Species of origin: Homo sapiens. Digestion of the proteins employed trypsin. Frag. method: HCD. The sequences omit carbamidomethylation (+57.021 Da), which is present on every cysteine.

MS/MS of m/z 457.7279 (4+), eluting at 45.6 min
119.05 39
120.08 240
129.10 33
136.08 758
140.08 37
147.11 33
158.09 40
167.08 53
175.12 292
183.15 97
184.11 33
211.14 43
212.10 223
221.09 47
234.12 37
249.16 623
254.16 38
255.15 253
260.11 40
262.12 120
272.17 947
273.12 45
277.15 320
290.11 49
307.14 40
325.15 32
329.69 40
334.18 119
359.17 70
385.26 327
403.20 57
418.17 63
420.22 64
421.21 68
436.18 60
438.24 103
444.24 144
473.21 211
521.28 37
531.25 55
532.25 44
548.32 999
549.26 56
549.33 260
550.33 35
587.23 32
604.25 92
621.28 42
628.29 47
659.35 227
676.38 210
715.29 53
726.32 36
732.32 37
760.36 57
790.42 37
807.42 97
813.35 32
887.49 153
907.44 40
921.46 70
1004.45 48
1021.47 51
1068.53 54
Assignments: 175.12 y_1 +R | 272.17 y_2 +P | 385.26 y_3 +I | 548.32 y_4 +Y | 676.38 y_5 +Q | 807.42 y_6 +M | 921.46 y_7 +N | 1068.53 y_8 +F | 277.15 b_2 +IY | 334.18 b_3 +G | 421.21 b_4 +S | 549.26 b_5 +Q | 760.36 b_7 +PN | 907.44 b_8 +F | 1021.47 b_9 +N | 158.09 y_1-NH3 | 254.16 y_2-H2O | 255.15 y_2-NH3 | 659.35 y_5-NH3 | 403.20 b_4-H2O | 531.25 b_5-H2O | 1004.45 b_9-NH3 | 249.16 a_2 | 183.15 int. IP-CO | 184.11 int. PN-CO | 211.14 int. IP | 212.10 int. PN | 221.09 int. YG | 234.12 int. NF-CO | 260.11 int. MQ | 262.12 int. NF | 273.12 int. GSQ | 359.17 int. PNF | 436.18 int. YGSQ | 473.21 int. PNFN | 604.25 int. PNFNM | 732.32 int. PNFNMQ | 120.08 imm. F | 136.08 imm. Y
Likeliest peptide: IYGSQPNFNMQYIPR
Certainty: 99%
Not ruled out: none close
Mods: none; Elemental formula: C83H122N22O23S; Calculated mass: 1826.8774 Da; Error: +2.8 ppm; Protein match: Cytoplasmic tyrosine-protein kinase BMX (BMX, P51813); Position in protein: 223-237; Taxon: Homo sapiens; Measured neutral mass: 1826.882 Da; Order not shown by the fragments: I1-Y2, P6-N7